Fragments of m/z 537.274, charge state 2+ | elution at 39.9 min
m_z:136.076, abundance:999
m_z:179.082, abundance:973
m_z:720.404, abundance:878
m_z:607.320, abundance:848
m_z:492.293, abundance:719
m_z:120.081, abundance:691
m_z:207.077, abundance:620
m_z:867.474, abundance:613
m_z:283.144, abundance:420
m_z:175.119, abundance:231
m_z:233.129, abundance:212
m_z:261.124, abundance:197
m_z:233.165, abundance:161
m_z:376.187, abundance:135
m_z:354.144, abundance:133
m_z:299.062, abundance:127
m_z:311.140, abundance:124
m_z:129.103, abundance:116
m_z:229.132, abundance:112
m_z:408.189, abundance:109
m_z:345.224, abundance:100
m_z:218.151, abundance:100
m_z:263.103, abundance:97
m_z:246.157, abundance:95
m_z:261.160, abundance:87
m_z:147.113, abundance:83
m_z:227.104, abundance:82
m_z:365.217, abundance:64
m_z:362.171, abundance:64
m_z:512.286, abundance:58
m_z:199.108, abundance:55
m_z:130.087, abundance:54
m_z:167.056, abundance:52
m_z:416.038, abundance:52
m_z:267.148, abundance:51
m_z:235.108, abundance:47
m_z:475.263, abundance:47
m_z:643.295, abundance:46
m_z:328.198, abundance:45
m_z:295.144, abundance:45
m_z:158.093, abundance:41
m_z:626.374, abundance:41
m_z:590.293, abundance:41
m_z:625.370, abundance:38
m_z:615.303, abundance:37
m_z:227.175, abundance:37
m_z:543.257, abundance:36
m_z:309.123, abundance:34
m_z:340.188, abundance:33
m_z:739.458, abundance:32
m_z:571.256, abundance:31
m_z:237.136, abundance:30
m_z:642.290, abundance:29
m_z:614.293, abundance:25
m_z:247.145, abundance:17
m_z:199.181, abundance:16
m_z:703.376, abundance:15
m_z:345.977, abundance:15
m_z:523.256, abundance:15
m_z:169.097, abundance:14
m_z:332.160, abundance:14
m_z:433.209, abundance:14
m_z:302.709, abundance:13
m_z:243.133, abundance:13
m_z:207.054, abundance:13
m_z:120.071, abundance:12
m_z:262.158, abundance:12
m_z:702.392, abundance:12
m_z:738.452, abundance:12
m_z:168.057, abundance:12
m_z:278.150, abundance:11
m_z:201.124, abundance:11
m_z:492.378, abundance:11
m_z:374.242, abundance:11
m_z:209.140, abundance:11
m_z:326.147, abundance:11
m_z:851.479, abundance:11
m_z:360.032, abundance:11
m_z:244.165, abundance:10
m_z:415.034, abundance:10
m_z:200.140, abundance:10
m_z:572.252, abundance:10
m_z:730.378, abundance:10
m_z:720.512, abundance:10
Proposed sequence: [Carbamyl]-YFIDFVAR
P(correct): 90%
Also possible: none in contention
Mods: carbamylation on the N-terminus | Monoisotopic mass: 1072.5342 Da | Neutral mass: 1072.533 Da
Peak identities: Y immonium 136.076; a1 179.082; y6 720.404; y5 607.320; y4 492.293; F immonium 120.081; b1 207.077; y7 867.474; y1 175.119; internal-FI-CO 233.165; internal-FID 376.187; b2 354.144; y2-NH3 229.132; y3 345.224; internal-DF 263.103; y2 246.157; internal-FI 261.160; internal-DFV 362.171; internal-DF-CO 235.108; y4-NH3 475.263; y3-NH3 328.198; y1-NH3 158.093; y5-NH3 590.293; internal-FV 247.145; y6-NH3 703.376; internal-FIDF 523.256; internal-DFVA 433.209; y6-H2O 702.392; a2 326.147

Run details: The material is from Homo sapiens. Serum diluted in 8 M urea, reduced (DTT), alkylated (IAA), trypsin digested, SepPak desalted; 500 ng on EASY-nLC 1200 with 40 cm C18 column, Q Exactive HF, data-dependent top-15 HCD. Recorded for this sample: material: serum; clinical group: HLA-conferred type 1 diabetes risk. The peptides come from proteins digested with trypsin. Instrument: Q Exactive HF (fragmentation by HCD).